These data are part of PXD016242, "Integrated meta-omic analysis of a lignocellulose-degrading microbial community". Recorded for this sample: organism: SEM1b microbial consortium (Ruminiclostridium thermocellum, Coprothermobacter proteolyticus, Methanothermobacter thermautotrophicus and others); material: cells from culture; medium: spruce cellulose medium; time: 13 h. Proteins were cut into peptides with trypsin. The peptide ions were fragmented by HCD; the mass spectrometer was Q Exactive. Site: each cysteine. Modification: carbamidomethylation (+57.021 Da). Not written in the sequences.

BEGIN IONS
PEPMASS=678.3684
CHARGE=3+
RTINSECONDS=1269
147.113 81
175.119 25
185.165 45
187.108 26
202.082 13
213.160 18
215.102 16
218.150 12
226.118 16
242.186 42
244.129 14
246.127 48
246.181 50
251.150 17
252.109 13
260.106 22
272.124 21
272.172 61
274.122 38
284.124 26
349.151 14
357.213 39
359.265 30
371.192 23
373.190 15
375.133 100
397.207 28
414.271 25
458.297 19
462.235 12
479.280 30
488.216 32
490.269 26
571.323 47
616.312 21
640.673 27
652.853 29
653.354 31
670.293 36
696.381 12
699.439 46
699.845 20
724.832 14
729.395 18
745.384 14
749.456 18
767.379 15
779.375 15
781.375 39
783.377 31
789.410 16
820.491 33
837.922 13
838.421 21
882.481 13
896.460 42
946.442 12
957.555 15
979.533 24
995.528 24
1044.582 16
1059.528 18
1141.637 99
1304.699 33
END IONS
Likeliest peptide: IKDVCIYPSHANYILVK
Confidence: confident, 99%
Theoretical neutral mass: 2032.0816 Da | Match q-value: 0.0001 | Protein match: Histidinol-phosphate aminotransferase (hisC, A3DJF2) | Protein positions: 287-303
Marked peaks: 147.113 [y1], 246.181 [y2], 359.265 [y3], 749.456 [y6], 820.491 [y7], 957.555 [y8], 479.280 [y8^2], 1044.582 [y9], 1141.637 [y10], 571.323 [y10^2], 1304.699 [y11], 652.853 [y11^2], 789.410 [y13^2], 896.460 [y15^2], 640.673 [y16^3], 242.186 [b2], 357.213 [b3], 616.312 [b5], 729.395 [b6], 699.845 [b12^2], 781.375 [b13^2], 837.922 [b14^2], 185.165 [internal-LV-CO], 187.108 [internal-DV-CO], 213.160 [internal-LV], 215.102 [internal-DV], 244.129 [internal-KD], 246.127 [internal-CI-CO], 260.106 [internal-VC], 274.122 [internal-CI], 349.151 [internal-ANY], 373.190 [internal-VCI], 375.133 [internal-DVC], 462.235 [internal-ANYI], 488.216 [internal-DVCI], 670.293 [internal-PSHANY], 653.354 [y11^2+i], 838.421 [b14^2+i]